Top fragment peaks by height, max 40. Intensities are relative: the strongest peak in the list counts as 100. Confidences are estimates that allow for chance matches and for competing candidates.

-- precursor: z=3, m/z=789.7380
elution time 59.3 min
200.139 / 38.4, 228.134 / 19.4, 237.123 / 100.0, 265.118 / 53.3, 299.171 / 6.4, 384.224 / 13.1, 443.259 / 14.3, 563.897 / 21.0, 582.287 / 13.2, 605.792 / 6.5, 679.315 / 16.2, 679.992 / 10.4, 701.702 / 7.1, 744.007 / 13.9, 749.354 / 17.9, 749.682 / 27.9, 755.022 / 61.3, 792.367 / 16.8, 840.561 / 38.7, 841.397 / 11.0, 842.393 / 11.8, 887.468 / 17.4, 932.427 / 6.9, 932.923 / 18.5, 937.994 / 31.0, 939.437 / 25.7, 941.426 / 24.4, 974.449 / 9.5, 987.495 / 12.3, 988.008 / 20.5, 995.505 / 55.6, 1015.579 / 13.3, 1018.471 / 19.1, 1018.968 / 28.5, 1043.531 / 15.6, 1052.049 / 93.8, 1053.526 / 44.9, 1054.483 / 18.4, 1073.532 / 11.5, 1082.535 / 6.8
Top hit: TYLDTSSRGEQC[Carbamidomethyl]EPILRTLK
Assignment confidence: very likely
Runners-up: nothing close
Theoretical neutral mass: 2366.1900 Da
Error: +0.9 ppm
Bonds covered: 5 of 19
Species: Homo sapiens
Observed mass: 2366.192 Da
Residues whose order the peaks leave open: T1-Y2, S6-E13, P14-K20
Peak annotations:
237.123,a2
1052.049,y18 2+
995.505,y17 2+
265.118,b2
840.561,y7
937.994,y16 2+
887.468,y15 2+
1043.531,y18-NH3 2+
701.702,y18 3+

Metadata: The sample was sourced from Homo sapiens. Experimental condition: strain: NB4; material: cells; medium: RPMI-1640; method: label-free nanoLC-MS/MS, Q Exactive, Top10 HCD. The protein sample was treated with trypsin for digestion. The technique used to fragment the peptides was HCD.